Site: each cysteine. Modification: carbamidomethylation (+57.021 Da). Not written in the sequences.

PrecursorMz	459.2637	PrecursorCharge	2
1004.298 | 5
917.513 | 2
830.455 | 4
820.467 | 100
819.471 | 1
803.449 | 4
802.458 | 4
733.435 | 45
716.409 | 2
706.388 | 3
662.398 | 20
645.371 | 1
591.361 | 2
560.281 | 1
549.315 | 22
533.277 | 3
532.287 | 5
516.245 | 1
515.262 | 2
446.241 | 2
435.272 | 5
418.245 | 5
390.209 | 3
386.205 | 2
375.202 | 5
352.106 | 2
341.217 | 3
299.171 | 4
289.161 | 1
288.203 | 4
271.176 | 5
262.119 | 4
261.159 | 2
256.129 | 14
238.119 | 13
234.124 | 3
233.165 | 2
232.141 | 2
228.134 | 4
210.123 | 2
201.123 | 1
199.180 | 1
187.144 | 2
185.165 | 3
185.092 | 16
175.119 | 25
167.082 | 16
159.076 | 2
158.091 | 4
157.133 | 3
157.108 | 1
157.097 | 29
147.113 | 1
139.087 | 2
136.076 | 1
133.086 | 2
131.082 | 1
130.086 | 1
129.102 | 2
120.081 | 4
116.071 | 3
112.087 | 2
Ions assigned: y1 at 175.119; y2 at 288.203; y3 at 435.272; y4 at 549.315; y5 at 662.398; y6 at 733.435; y7 at 820.467; b2 at 185.092; b3 at 256.129; y1-H2O at 157.108; y1-NH3 at 158.091; y2-NH3 at 271.176; y3-NH3 at 418.245; y4-NH3 at 532.287; y5-NH3 at 645.371; y6-NH3 at 716.409; y7-H2O at 802.458; b2-H2O at 167.082; b3-H2O at 238.119; a2 at 157.097; a3 at 228.134; internal SA-CO at 131.082; internal SA at 159.076; internal FL-CO at 233.165; internal NF-CO at 234.124; internal FL at 261.159; internal NF at 262.119; internal AIN at 299.171; internal INF at 375.202; internal SAIN at 386.205; internal AINF at 446.241; Imm-R-NH3 at 112.087; Imm-F at 120.081
Best candidate: PSAINFLR
Match confidence: very high, 99%
Monoisotopic mass: 916.5131 Da
Precursor error: -0.2 ppm
Matched intensity: 86%
Bond coverage: 7 of 7
From protein: Nucleolar protein 14 homolog (LOC118270217, A0A9R0D6I3)
Protein's organism: Spodoptera frugiperda
Measured neutral mass: 916.513 Da
Order not fixed by the main ion series: none

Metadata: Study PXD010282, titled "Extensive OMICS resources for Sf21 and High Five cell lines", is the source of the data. The study covers Spodoptera frugiperda and Trichoplusia ni. Recorded for this sample: strain: Sf21; material: cells; extract: tryptic peptides, high pH reversed-phase prefractionated; method: MaxQuant Andromeda peak list, HCD FTMS. Proteolytic enzyme: trypsin. Charge deconvolution was applied to those fragments whose charge was readable.